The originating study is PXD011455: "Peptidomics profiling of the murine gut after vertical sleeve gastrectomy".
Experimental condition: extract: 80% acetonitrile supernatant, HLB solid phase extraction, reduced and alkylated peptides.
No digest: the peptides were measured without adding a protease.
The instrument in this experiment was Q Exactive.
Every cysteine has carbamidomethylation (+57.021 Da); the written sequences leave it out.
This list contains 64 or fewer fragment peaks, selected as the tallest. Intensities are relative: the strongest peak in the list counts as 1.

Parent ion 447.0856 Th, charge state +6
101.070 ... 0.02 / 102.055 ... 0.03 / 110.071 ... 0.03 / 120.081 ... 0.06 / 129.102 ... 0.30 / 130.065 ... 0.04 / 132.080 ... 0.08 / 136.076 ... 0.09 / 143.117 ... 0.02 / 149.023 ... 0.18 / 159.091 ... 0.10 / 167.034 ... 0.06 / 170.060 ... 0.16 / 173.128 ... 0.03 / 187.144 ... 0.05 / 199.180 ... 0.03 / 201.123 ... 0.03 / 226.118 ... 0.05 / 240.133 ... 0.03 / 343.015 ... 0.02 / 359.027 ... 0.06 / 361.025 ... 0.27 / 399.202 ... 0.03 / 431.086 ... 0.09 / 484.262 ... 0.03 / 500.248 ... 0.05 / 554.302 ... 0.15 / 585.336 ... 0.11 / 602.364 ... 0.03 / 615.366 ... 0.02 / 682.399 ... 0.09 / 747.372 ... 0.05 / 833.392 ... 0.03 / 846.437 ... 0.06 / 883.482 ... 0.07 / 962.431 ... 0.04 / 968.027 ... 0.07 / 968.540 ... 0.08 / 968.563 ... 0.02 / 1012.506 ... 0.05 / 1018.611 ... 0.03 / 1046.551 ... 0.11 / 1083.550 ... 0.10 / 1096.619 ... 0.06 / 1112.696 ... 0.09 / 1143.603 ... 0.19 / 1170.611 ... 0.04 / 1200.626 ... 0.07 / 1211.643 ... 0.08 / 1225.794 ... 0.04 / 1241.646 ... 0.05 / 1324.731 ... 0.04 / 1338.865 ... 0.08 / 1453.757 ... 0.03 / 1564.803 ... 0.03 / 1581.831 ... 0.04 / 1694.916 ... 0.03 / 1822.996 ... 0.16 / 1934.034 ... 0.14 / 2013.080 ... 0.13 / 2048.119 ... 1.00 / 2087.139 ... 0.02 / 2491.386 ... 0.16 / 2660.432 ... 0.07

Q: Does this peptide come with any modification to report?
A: No, none.

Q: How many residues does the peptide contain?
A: It contains 22 residues.

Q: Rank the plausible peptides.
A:
1) WTKTLPQKIQELKASQDKHREL, very high

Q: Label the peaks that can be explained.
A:
* 554.302 = y4+
* 682.399 = y5+
* 1012.506 = y8+
* 1083.550 = y9+
* 1211.643 = y10+
* 1324.731 = y11+
* 1453.757 = y12+
* 1581.831 = y13+
* 1694.916 = y14+
* 1822.996 = y15+
* 2048.119 = y17+
* 2491.386 = y21+
* 1564.803 = y13-NH3+
* 1934.034 = y16-NH3+
* 399.202 = b3-NH3+
* 500.248 = b4-NH3+
* 226.118 = int. PQ
* 101.070 = Imm-Q
* 102.055 = Imm-E
* 110.071 = Imm-H
* 159.091 = Imm-W